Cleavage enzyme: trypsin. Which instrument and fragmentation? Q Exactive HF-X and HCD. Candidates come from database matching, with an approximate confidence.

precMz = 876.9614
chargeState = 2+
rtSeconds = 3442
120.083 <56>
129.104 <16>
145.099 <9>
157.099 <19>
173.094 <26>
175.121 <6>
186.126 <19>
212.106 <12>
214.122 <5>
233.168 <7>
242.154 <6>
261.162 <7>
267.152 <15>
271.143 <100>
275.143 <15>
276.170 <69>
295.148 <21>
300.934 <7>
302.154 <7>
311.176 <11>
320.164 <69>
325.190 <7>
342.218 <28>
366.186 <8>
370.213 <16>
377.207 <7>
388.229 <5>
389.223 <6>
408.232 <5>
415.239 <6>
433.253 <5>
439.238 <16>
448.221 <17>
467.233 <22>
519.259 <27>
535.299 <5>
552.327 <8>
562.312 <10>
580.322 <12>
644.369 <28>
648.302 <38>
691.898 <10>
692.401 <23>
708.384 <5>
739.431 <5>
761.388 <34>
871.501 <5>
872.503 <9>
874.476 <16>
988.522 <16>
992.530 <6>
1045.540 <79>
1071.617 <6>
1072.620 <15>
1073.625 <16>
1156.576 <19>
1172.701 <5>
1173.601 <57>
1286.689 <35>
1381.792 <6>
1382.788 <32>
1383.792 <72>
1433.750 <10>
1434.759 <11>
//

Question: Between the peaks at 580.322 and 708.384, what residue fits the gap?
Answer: The residue matching the gap of 128.062 is glutamine (Q), residue mass 128.059.

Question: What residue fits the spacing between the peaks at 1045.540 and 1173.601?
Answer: The distance between the peaks is 128.061, which fits the residue mass of glutamine (Q), 128.059.

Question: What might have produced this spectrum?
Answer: TAFFLQGNLIEAGDTR
Confidence: confident, 99%
Alternatives: n/a

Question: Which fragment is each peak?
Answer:
| m/z | ion |
|---|---|
| 175.121 | y1 +R |
| 276.170 | y2 +T |
| 448.221 | y4 +GD |
| 519.259 | y5 +A |
| 648.302 | y6 +E |
| 761.388 | y7 +I |
| 874.476 | y8 +L |
| 988.522 | y9 +N |
| 1045.540 | y10 +G |
| 1173.601 | y11 +Q |
| 1286.689 | y12 +L |
| 1433.750 | y13 +F |
| 173.094 | b2 +TA |
| 320.164 | b3 +F |
| 467.233 | b4 +F |
| 580.322 | b5 +L |
| 708.384 | b6 +Q |
| 992.530 | b9 +GNL |
| 1156.576 | y11-NH3 |
| 302.154 | b3-H2O |
| 562.312 | b5-H2O |
| 145.099 | a2 |
| 439.238 | a4 |
| 552.327 | a5 |
| 233.168 | internal FL-CO |
| 242.154 | internal LQ |
| 261.162 | internal FL |
| 267.152 | internal FF-CO |
| 295.148 | internal FF |
| 366.186 | internal AFF |
| 389.223 | internal FLQ |
| 408.232 | internal FFL |
| 120.083 | imm(F) |
| 1434.759 | y13 13C |
Likely co-fragmented peptide: GVNVPNVSINLPGITEK/2 at m/z 876.00, with b2 157.099, b3 271.143, b4 370.213, y3 377.207, y6 644.369, y8 871.501, y10 1071.617, y13 1381.792